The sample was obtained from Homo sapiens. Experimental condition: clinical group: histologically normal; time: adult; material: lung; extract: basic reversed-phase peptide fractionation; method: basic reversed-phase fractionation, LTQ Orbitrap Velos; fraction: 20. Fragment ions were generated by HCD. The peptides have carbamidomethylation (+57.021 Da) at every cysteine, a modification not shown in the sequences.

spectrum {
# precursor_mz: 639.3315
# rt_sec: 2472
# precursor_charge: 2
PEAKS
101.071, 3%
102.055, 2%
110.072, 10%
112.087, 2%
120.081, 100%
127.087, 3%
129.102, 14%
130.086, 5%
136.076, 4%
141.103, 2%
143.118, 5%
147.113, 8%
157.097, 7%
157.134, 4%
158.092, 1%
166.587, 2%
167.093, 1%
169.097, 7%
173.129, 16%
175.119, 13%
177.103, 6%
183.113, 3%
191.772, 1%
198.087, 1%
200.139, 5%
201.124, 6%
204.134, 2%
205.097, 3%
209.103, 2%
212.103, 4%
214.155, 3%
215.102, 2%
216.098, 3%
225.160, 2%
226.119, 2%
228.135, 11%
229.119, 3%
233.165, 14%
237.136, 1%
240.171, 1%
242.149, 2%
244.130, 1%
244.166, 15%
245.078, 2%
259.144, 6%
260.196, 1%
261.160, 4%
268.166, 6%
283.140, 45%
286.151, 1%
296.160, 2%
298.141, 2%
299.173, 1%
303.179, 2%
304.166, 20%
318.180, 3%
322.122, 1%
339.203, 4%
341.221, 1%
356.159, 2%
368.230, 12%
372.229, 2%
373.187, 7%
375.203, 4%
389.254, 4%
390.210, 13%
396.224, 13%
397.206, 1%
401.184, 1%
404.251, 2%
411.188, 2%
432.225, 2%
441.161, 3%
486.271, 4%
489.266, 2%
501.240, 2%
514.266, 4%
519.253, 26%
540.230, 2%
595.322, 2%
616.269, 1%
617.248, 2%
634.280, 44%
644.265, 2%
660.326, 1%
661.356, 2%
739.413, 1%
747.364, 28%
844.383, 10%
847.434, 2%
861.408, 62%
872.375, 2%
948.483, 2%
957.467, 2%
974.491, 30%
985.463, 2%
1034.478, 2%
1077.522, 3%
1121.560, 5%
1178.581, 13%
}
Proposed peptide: VGFLNIDESQR
Certainty: confident
Modifications: none | Theoretical neutral mass: 1276.6412 Da | Mass error: +5.7 ppm | Protein match: Rho GTPase-activating protein 1 (ARHGAP1, Q07960) | Organism: Homo sapiens | Measured neutral mass: 1276.648 Da
Peak assignments: y1 (175.119); y2 (303.179); y3 (390.210); y4 (519.253); y5 (634.280); y6 (747.364); y7 (861.408); y8 (974.491); y9 (1121.560); y10 (1178.581); b2 (157.097); b3 (304.166); y1-NH3 (158.092); y3-NH3 (373.187); y4-H2O (501.240); y5-H2O (616.269); y5-NH3 (617.248); y7-NH3 (844.383); b5-NH3 (514.266); b9-H2O (957.467); a2 (129.102); GF-CO internal (177.103); SQ-H2O internal (198.087); LN-CO internal (200.139); ID-CO internal (201.124); GF internal (205.097); SQ internal (216.098); LN internal (228.135); ID internal (229.119); FL-CO internal (233.165); DE internal (245.078); FL internal (261.160); GFL internal (318.180); LNI internal (341.221); FLN internal (375.203); GFLN internal (432.225); immonium Q (101.071); immonium E (102.055); immonium R-NH3 (112.087); immonium F (120.081)